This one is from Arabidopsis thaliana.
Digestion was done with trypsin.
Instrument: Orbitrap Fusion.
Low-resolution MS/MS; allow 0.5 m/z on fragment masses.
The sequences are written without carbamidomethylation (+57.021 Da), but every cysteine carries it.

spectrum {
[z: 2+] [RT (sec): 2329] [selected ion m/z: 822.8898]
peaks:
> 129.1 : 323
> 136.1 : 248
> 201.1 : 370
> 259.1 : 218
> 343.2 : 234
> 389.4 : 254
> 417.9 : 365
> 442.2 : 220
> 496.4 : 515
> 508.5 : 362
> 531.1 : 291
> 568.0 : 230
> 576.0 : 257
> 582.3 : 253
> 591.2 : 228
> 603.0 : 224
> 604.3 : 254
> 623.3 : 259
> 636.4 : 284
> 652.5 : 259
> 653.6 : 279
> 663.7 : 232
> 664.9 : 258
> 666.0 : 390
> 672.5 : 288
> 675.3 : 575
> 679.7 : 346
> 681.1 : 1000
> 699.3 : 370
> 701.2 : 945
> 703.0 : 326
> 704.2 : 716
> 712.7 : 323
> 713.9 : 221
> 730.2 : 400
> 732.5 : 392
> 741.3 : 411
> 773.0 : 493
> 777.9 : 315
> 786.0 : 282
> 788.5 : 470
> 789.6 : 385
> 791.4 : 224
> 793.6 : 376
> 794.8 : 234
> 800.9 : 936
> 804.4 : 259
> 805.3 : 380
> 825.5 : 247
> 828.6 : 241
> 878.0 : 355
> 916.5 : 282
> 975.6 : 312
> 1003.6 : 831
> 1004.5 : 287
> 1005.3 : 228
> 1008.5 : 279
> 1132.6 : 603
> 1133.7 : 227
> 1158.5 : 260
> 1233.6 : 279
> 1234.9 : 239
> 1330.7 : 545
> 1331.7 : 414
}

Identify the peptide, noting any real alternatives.
AENPTESQLEEELR
P(correct): 0.99

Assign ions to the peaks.
b2 (201.1), y11^2+ (666.0), y5 (675.3), y6 (788.5), y7 (916.5), y8 (1003.6), y8 M+1 (1004.5), y9 (1132.6), y9 M+1 (1133.7), y10 (1233.6), y11 (1330.7), y11 M+1 (1331.7)

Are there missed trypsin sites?
It has none.

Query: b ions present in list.
b2.

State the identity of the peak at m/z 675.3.
At m/z 675.3: y5, corresponding to the last 5 residues (EEELR), charge 1+.